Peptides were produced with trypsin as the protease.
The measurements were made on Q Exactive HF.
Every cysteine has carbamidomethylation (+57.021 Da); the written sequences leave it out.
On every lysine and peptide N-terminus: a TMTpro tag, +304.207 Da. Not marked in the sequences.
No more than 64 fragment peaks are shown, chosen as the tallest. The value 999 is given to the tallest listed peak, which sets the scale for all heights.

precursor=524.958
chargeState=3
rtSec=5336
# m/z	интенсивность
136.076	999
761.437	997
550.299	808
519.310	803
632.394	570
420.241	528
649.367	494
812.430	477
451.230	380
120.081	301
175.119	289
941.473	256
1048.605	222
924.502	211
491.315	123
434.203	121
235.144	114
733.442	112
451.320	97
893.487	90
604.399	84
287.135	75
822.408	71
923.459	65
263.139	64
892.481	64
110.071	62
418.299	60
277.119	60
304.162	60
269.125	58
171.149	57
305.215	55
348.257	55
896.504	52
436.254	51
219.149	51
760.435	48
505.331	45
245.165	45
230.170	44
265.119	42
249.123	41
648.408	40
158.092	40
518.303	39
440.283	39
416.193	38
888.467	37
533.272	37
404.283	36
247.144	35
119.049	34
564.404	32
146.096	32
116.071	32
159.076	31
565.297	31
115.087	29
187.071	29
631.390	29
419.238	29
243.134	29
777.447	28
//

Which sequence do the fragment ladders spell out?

Precursor record: m/z 524.958 | charge 3+ | neutral mass 1571.852 Da.

y series | from C-terminus | start H2O + H+ (19.018):
y1 175.119: +156.101 = R
y2 304.162: +129.043 = E
y3 451.230: +147.068 = F
y4 550.299: +99.069 = V
y5 649.367: +99.068 = V
y6 812.430: +163.063 = Y
y7 941.473: +129.043 = E
Whole peptide (MH+) minus the last y ion: 631.39 = a gap, left open

Stepping through the b ions from the N-terminus, beginning from a proton (1.007):
b1 420.241: +419.234 = D with the terminal +304.21
b2 519.310: +99.069 = V
b3 632.394: +113.084 = L/I
b4 761.437: +129.043 = E
b5 924.502: +163.065 = Y

We match the spectrum to DVLEYVVFER, calculated mass 1571.852 Da. The ladders do not distinguish L from I.

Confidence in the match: 0.99
Ion assignments: imm. F at 120.081; imm. Y at 136.076; y1-17 at 158.092; y1 at 175.119; VF-28 internal at 219.149; YV-28 internal at 235.144; LE internal at 243.134; VF internal at 247.144; FE-28 internal at 249.123; YV internal at 263.139; FE internal at 277.119; y2-17 at 287.135; y2 at 304.162; intact tag at 305.215; b1 at 420.241; y3-17 at 434.203; y3 at 451.230; a2 at 491.315; b2 at 519.310; y4-17 at 533.272; y4 at 550.299; a3 at 604.399; b3 at 632.394; y5 at 649.367; a4 at 733.442; b4 at 761.437; y6 at 812.430; a5 at 896.504; y7-18 at 923.459; b5 at 924.502; y7 at 941.473